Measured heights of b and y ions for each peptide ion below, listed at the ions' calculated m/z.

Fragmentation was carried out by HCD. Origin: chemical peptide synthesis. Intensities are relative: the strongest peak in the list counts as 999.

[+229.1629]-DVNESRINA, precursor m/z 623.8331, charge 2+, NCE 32
560.32/999 [y5]
687.35/959 [b4]
902.47/609 [y8]
465.75/470 [b6++]
345.20/410 [b1]
579.31/370 [b8++]
558.31/300 [b3]
444.27/210 [b2]
803.40/210 [y7]
774.38/140 [b5]
204.10/130 [y2]
522.29/90 [b7++]
689.36/90 [y6]

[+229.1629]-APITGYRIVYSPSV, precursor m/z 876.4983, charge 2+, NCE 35
301.21/999 [b1]
1451.79/509 [y13]
302.17/290 [y3]
494.79/120 [b7++]
725.92/110 [b11++]
511.34/100 [b3]
1241.65/80 [y11]
389.20/70 [y4]
205.12/60 [y2]
600.87/60 [b9++]
612.39/60 [b4]
669.41/60 [b5]
682.40/60 [b10++]
398.26/50 [b2]
817.96/50 [b13++]
1140.60/50 [y10]
551.33/30 [b8++]
832.48/30 [b6]
1354.74/30 [y12]
920.52/20 [y8]
1363.79/20 [b10]
774.44/10 [b12++]
1083.58/10 [y9]
1200.73/10 [b9]

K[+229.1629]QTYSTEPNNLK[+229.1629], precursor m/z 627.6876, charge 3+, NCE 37
814.50/999 [y5]
376.28/709 [y1]
587.37/420 [b3]
486.32/360 [b2]
489.36/310 [y2]
603.40/290 [y3]
407.75/270 [y5++]
717.45/210 [y4]
1067.56/210 [b7]
750.43/150 [b4]
837.47/100 [b5]
938.51/100 [b6]
294.19/90 [b3++]

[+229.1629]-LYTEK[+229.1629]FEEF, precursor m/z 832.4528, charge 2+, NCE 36
343.25/999 [b1]
685.39/959 [b7++]
736.41/799 [b4]
749.91/719 [b8++]
1321.65/639 [y8]
506.32/579 [b2]
547.34/490 [b5++]
928.50/440 [y5]
607.37/430 [b3]
620.87/390 [b6++]
1158.59/390 [y7]
1057.54/230 [y6]
166.09/40 [y1]
1093.67/20 [b5]

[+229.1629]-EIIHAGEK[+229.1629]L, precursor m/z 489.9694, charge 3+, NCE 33
585.38/999 [b3]
361.72/719 [b4++]
675.42/509 [y4]
746.46/470 [y5]
472.30/320 [b2]
489.36/190 [y2]
397.24/180 [b5++]
442.26/160 [y6++]
425.75/100 [b6++]
618.40/90 [y3]
359.21/70 [b1]
722.44/60 [b4]
883.52/30 [y6]
132.10/10 [y1]
373.73/10 [y5++]
498.81/10 [y7++]

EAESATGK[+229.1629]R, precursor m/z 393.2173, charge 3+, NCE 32
424.76/999 [y6++]
489.28/589 [y7++]
381.25/410 [y5++]
345.73/300 [y4++]
295.20/160 [y3++]
524.80/130 [y8++]
175.12/120 [y1]
201.09/40 [b2]

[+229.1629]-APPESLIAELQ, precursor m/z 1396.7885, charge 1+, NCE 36
301.21/999 [b1]
711.39/849 [b5]
824.47/779 [b6]
937.56/509 [b7]
624.36/400 [b4]
1008.59/380 [b8]
1137.64/380 [b9]
1096.59/280 [y10]
398.26/270 [b2]
260.16/60 [y2]
147.08/50 [y1]
1250.72/50 [b10]

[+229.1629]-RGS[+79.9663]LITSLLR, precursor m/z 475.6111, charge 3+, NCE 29
443.29/999 [b2]
589.37/110 [y5]
305.65/50 [b3++]
175.12/40 [y1]
418.73/40 [b5++]
488.32/30 [y4]
702.45/30 [y6]
815.53/20 [y7]